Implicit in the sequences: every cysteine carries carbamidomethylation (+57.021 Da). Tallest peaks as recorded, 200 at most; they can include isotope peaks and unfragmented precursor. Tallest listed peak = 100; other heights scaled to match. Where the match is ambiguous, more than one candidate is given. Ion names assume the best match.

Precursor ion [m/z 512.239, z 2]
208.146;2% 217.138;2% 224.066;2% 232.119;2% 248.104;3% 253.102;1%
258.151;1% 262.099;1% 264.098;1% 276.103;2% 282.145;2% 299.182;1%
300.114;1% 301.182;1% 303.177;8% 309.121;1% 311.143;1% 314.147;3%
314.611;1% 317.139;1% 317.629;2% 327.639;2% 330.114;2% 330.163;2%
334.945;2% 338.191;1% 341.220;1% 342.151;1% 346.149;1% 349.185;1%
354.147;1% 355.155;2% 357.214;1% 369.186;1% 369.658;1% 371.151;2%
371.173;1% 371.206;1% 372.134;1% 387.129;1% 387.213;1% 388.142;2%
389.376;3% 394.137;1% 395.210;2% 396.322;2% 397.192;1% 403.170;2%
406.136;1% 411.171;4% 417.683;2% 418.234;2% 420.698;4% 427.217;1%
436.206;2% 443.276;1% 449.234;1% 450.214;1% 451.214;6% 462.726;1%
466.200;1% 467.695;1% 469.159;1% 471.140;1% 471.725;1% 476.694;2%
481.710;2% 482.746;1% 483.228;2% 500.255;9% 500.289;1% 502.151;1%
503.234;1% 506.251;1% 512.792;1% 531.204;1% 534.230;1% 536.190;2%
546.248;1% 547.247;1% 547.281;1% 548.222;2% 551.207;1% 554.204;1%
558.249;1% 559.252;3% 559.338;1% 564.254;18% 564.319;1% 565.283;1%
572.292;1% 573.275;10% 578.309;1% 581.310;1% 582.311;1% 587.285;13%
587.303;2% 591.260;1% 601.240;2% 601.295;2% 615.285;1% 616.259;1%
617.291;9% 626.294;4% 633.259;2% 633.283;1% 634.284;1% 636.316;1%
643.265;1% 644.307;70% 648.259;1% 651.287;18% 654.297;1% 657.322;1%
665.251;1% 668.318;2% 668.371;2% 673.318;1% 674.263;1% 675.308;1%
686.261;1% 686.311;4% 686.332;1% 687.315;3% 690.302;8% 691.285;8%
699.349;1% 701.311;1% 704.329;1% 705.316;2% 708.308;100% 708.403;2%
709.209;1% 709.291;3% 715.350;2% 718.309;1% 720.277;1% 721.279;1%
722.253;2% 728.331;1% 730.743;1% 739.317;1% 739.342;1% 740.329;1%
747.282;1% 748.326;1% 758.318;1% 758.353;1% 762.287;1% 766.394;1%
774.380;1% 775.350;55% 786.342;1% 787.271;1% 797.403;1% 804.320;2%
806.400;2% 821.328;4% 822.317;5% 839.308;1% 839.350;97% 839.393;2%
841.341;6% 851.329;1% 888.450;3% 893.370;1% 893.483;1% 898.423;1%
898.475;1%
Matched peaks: 303.177 -> y2 +QR; 450.214 -> y3 +M[+15.9949]; 564.254 -> y4 +N; 651.287 -> y5 +S; 708.308 -> y6 +G; 839.350 -> y7 +M; 500.255 -> y4-CH4SO; 546.248 -> y4-H2O; 587.285 -> y5-CH4SO; 633.283 -> y5-H2O; 317.139 -> y5-H2O(2+); 644.307 -> y6-CH4SO; 690.302 -> y6-H2O; 691.285 -> y6-NH3; 775.350 -> y7-CH4SO; 822.317 -> y7-NH3; 411.171 -> y7-H2O(2+); 503.234 -> precursor-H2O(2+); 248.104 -> internal M[+15.9949]Q-CO; 276.103 -> internal M[+15.9949]Q; 406.136 -> internal GSNM[+15.9949]
ID: ALMGSNM[+15.9949]QR - very strong
Modified residues: oxidation on M7
Chemical formula: C39H70N14O14S2
Share of listed intensity explained: 64%
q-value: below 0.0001
Source protein: DNA-directed RNA polymerase subunit beta (rpoB, B8GZW7)
Taxon: Caulobacter vibrioides
Neutral mass: 1022.463 Da
Order not shown by the fragments: A1-L2, Q8-R9

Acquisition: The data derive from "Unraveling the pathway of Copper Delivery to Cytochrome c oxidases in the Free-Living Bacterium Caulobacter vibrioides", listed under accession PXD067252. The sample was taken from Caulobacter vibrioides NA1000. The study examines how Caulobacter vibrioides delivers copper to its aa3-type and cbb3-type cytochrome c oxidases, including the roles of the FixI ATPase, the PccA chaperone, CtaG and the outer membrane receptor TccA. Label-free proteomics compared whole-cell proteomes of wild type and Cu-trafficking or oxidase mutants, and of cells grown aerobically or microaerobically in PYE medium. Recorded for this sample: strain: NA1000; material: whole cells. Proteolytic enzyme: trypsin. Mass spectrometer: timsTOF Pro.